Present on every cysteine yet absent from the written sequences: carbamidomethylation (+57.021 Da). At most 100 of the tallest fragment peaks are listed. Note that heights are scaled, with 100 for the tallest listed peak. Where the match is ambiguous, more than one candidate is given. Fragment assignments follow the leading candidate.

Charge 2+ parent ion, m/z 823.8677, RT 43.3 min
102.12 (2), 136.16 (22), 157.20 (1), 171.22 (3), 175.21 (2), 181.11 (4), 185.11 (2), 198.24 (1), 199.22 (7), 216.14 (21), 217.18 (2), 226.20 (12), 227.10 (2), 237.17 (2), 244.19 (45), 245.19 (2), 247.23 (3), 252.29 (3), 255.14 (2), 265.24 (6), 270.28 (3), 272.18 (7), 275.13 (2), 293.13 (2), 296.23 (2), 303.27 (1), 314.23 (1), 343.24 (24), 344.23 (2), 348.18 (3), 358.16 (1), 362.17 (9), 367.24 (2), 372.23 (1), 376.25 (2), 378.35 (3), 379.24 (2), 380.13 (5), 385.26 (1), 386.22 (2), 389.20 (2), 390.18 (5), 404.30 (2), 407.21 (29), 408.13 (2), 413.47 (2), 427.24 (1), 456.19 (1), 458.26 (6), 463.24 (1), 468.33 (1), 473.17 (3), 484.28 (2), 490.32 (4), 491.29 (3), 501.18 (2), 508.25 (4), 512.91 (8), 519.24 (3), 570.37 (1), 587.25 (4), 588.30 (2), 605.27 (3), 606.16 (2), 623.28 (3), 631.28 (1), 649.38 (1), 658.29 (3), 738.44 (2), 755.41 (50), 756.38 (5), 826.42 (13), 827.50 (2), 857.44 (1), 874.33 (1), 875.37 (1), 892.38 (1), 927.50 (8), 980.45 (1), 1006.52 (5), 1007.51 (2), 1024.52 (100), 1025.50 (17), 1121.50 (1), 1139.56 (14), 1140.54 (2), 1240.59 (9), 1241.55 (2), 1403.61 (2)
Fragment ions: 175.21 y1 +R | 272.18 y2 +P | 343.24 y3 +A | 458.26 y4 +D | 587.25 y5 +E | 658.29 y6 +A | 755.41 y7 +P | 378.35 y7²⁺ | 826.42 y8 +A | 927.50 y9 +T | 1024.52 y10 +P | 512.91 y10²⁺ | 1139.56 y11 +D | 1240.59 y12 +T | 244.19 b2 +NE | 407.21 b3 +Y | 508.25 b4 +T | 623.28 b5 +D | 892.38 b8 +PTA | 255.14 y2-NH3 | 1006.52 y10-H2O | 226.20 b2-H2O | 389.20 b3-H2O | 390.18 b3-NH3 | 490.32 b4-H2O | 605.27 b5-H2O | 216.14 a2 | 136.16 Imm-Y | 408.13 b3+i | 588.30 y5+i | 756.38 y7+i | 827.50 y8+i | 1025.50 y10+i | 1140.54 y11+i | 1241.55 y12+i
Top hit: NEYTDPTAPAEDAPR
Est. probability: 0.99
Mods: none | Explained intensity: 79% | Cleavages seen: 13 of 14 | Measured neutral mass: 1645.721 Da | Stretches of unproven order: N1-E2

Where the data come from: The analysed material came from Salmonella phage SPN3US. The sample: material: cells; medium: M9CA medium with glucose. Proteins were cut into peptides with trypsin. Source instrument: Orbitrap Fusion Lumos. The fragment scans are low resolution (about ±0.5 m/z).